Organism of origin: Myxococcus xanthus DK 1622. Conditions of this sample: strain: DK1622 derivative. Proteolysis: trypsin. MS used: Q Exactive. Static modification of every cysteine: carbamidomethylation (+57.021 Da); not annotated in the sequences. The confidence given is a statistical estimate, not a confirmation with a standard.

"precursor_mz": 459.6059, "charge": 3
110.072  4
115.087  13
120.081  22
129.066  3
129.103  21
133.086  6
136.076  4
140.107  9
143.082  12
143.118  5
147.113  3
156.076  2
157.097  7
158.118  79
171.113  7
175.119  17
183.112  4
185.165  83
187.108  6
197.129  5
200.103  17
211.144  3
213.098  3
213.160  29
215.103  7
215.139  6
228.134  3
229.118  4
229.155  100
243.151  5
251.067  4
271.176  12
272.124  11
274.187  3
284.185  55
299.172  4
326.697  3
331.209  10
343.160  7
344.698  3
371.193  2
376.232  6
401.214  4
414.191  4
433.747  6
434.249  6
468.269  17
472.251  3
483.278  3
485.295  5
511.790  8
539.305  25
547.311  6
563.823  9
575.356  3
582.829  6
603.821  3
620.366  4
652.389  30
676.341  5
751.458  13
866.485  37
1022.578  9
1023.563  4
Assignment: LVAAGVDVLAHGVR
Confidence in the match: 0.99
PTMs: none | Calculated monoisotopic mass: 1375.7936 Da | Intensity explained: 44% | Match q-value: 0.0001 | Protein: M38 (Beta-aspartyl dipeptidase) family protein (MXAN_2373, Q1D9T0) | Position in protein: 258-271 | Taxon: Myxococcus xanthus | Residues the ladder does not order: L1-V2
Interpreted peaks: 110.072: imm(H) | 175.119: y1 | 185.165: a2 | 200.103: internal-AAG | 213.160: b2 | 228.134: internal-AGV | 272.124: internal-GVD | 274.187: y2 | 299.172: internal-VAAG | 326.697: y6^2 | 331.209: y3 | 343.160: internal-AGVD | 371.193: internal-GVDV | 376.232: y7^2 | 433.747: y8^2 | 468.269: y4 | 483.278: y9^2 | 511.790: y10^2 | 539.305: y5 | 547.311: y11^2 | 582.829: y12^2 | 652.389: y6 | 751.458: y7 | 866.485: y8 | 1022.578: y10